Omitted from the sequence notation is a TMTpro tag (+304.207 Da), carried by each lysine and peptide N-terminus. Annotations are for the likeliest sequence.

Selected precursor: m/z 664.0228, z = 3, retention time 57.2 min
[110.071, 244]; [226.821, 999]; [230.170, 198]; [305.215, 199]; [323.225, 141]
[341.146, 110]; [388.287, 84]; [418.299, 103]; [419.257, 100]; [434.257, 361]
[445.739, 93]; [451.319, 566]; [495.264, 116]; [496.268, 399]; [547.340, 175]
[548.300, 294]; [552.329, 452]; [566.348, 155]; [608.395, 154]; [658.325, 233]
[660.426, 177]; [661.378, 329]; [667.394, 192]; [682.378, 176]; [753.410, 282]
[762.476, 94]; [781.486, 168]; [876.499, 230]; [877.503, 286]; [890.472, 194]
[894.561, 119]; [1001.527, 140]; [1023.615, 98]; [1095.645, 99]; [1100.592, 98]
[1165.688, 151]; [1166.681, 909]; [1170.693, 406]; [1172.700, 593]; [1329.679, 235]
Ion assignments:
| m/z | ion |
|---|---|
| 682.378 | y5 |
| 753.410 | y6 |
| 890.472 | y7 |
| 445.739 | y7 2+ |
| 1329.679 | y12 |
| 419.257 | b1 |
| 548.300 | b2 |
| 661.378 | b3 |
| 1001.527 | b7 |
| 1100.592 | b8 |
| 341.146 | internal PGGE |
| 110.071 | imm H |
| 305.215 | intact tag |
Peptide call: NELPGGEVHAAWHLR
Reliability: confident
PTMs: only the fixed ones | Error: -2.0 ppm | Bond coverage: 7 of 14 | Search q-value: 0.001 | Observed mass: 1989.047 Da

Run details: The protease here was trypsin. Acquisition instrument: Orbitrap Fusion Lumos.